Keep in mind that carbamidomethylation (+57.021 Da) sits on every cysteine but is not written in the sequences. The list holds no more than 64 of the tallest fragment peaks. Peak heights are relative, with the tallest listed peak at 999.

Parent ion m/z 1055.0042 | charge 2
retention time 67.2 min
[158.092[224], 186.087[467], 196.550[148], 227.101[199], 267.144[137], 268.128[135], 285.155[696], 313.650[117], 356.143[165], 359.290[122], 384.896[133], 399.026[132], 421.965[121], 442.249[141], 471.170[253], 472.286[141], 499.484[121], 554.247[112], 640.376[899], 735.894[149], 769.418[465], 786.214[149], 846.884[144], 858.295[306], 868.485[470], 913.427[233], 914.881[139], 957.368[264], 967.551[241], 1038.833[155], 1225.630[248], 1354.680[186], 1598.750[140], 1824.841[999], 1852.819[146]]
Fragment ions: y4 at 472.286; y6 +PA at 640.376; y7 +E at 769.418; y8 +V at 868.485; y9 +V at 967.551; y11 +EE at 1225.630; y12 +E at 1354.680; y14 +ED at 1598.750; y16 +PE at 1824.841; b2 +NA at 186.087; b3 +V at 285.155; b3-H2O at 267.144; b3-NH3 at 268.128; a2 at 158.092; int PE at 227.101; int PEE at 356.143; int PEED at 471.170
Rank 1: NAVPEEDEEEVVEPAPVTR (99%)
Modifications: none | Formula: C89H141N23O36 | Mass error: +1.4 ppm | Matched intensity: 68% | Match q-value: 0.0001 | Source protein: Bile salt export pump (ABCB11, A0A671Y7U9) | Species: Sparus aurata | Observed mass: 2107.994 Da

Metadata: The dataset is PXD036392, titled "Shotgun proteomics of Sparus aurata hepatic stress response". This one is from Sparus aurata. Conditions of this sample: material: liver; trial: net handling; time: 45 days. Digestion enzyme: trypsin. The experiment used Q Exactive as its mass spectrometer.